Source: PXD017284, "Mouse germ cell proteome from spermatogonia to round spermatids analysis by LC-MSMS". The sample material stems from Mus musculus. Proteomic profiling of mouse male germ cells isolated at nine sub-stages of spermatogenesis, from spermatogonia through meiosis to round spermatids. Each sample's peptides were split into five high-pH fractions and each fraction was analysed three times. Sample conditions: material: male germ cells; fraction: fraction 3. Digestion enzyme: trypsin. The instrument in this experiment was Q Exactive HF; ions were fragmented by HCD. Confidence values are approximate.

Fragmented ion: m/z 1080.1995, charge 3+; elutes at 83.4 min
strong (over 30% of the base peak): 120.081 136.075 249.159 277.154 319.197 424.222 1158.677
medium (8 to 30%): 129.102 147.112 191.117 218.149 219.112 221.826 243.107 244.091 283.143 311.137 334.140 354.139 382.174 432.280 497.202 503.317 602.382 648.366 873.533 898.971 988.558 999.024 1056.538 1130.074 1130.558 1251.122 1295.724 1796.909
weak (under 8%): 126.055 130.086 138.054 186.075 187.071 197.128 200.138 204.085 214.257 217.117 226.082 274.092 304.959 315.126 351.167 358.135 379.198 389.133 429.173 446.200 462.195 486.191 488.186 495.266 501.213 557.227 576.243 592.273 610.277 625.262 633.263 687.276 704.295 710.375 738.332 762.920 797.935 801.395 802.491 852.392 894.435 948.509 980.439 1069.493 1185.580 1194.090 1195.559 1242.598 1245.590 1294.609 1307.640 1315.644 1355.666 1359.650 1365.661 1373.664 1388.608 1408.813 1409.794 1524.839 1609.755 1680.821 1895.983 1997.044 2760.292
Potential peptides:
* IYFADQNQFDTVSDADLHGLDASIVALTAK - 0.99
Modified residues: none | Chemical formula: C144H220N36O49 | Matched intensity: 83% | Bond coverage: 25 of 29 | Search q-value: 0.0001 | From protein: Homologous-pairing protein 2 homolog (Psmc3ip, O35047) | Residues: 70-99 | Observed mass: 3237.577 Da | Order not shown by the fragments: I1-Y2, S13-D14, A15-D16, S23-I24
Fragment annotation:
- immonium F, 120.081
- y1-H2O, 129.102
- y1-NH3, 130.086
- immonium Y, 136.075
- y1, 147.112
- AD internal, 187.071
- FA-CO internal, 191.117
- y2-H2O, 200.138
- y2, 218.149
- FA internal, 219.112
- QN internal, 243.107
- DQ internal, 244.091
- a2, 249.159
- b2, 277.154
- YF-CO internal, 283.143
- YF internal, 311.137
- ADQ internal, 315.126
- y3, 319.197
- FAD internal, 334.140
- DQN internal, 358.135
- YFA internal, 382.174
- b3, 424.222
- ADQN internal, 429.173
- y4, 432.280
- FADQ internal, 462.195
- DQNQ internal, 486.191
- b4, 495.266
- YFAD internal, 497.202
- y5, 503.317
- b5-H2O, 592.273
- y6, 602.382
- b5, 610.277
- y13^2+, 648.366
- b6, 738.332
- y16^2+, 797.935
- y8, 802.491
- b7, 852.392
- y9, 873.533
- y18^2+, 898.971
- y19^2+, 948.509
- b8, 980.439
- y10, 988.558
- y20^2+, 999.024
- y21^2+, 1056.538
- b19^2+, 1069.493
- y22^2+, 1130.074
- y12, 1158.677
- y23-NH3^2+, 1185.580
- y23^2+, 1194.090
- y24-NH3^2+, 1242.598
- y24^2+, 1251.122
- y13, 1295.724
- b25-H2O^2+, 1359.650
- y14, 1408.813
- y18, 1796.909
- y19, 1895.983
- y20, 1997.044